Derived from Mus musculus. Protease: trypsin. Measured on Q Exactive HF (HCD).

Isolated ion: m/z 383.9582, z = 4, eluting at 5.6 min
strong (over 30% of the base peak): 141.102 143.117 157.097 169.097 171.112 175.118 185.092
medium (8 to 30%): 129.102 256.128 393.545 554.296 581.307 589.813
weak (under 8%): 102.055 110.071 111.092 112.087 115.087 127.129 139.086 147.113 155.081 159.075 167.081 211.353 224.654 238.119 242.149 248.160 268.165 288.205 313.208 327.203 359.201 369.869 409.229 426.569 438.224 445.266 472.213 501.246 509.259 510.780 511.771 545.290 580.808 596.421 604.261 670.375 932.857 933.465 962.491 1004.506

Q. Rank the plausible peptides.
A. SPAVASGHRPGAGGRR - secure

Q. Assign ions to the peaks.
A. 110.071 -> Imm-H; 112.087 -> Imm-R-NH3; 141.102 -> int. PA-CO; 143.117 -> int. AV-CO; 155.081 -> int. PG; 157.097 -> a2; 159.075 -> int. AS; 167.081 -> b2-H2O; 169.097 -> int. PA; 171.112 -> int. AV; 175.118 -> y1; 185.092 -> b2; 238.119 -> b3-H2O; 242.149 -> int. AVA; 256.128 -> b3; 268.165 -> int. PAV; 313.208 -> y2-H2O; 369.869 -> y11^3; 393.545 -> y12^3; 426.569 -> y13^3; 445.266 -> y4; 509.259 -> b11^2; 510.780 -> y10^2; 545.290 -> y11-H2O^2; 554.296 -> y11^2; 580.808 -> y12-H2O^2; 589.813 -> y12^2; 670.375 -> y7

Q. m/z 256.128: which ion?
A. m/z 256.128: b3, the first 3 residues (SPA), charge 1+.

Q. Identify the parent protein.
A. Intracellular hyaluronan-binding protein 4 (Habp4, Q9JKS5), residues 74 to 89.